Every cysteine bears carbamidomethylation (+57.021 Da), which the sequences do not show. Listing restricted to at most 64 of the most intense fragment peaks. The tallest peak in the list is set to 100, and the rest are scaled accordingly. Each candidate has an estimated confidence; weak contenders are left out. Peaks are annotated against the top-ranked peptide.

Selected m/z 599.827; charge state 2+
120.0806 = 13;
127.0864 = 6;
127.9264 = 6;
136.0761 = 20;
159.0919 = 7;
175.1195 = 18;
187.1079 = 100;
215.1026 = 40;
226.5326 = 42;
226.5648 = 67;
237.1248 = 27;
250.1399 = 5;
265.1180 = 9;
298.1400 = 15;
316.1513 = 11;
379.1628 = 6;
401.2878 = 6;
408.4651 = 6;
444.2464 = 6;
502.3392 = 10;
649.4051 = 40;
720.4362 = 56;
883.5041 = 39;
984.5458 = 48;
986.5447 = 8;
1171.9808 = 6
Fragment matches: no ion series assigned
What it could be: unassigned
Precursor neutral mass: 1197.639 Da

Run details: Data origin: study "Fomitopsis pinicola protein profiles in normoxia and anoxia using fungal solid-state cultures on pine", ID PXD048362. The analysed material came from Fomitopsis pinicola. Enzymatic digestion was performed using trypsin. Measurements were performed with Orbitrap Exploris 480 as the instrument.